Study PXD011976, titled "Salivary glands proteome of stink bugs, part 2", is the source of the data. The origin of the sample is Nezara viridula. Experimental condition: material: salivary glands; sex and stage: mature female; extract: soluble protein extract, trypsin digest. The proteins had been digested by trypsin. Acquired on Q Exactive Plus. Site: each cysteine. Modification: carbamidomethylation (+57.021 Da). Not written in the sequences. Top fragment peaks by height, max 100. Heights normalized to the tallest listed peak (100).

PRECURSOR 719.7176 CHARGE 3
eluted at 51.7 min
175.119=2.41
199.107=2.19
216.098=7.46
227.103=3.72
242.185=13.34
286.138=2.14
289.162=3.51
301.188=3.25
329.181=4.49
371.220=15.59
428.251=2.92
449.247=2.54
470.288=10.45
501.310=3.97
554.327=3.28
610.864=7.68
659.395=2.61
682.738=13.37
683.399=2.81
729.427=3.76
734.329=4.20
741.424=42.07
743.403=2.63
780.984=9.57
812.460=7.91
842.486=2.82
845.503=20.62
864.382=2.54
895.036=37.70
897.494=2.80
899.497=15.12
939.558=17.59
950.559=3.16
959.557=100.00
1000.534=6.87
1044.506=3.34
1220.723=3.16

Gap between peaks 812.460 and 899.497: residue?
Spacing 87.037 -> serine (S), residue mass 87.032.

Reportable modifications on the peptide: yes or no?
No modification to report.

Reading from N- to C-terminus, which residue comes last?
It is arginine (R).

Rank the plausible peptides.
SAGIVVSEVSDLTSAPEILGGR
Match probability: 0.99

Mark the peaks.
- y1, 175.119
- y3, 289.162
- y7, 741.424
- y7++, 371.220
- y8, 812.460
- y9, 899.497
- y10, 1000.534
- b3, 216.098
- b4, 329.181
- b5, 428.251
- b8, 743.403
- b11, 1044.506
- a4, 301.188

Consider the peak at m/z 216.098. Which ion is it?
Assignment for m/z 216.098: b3, i.e. the first 3 residues (SAG), charge 1+.

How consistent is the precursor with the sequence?
The calculated m/z is 719.7181, so the error is -0.7 ppm.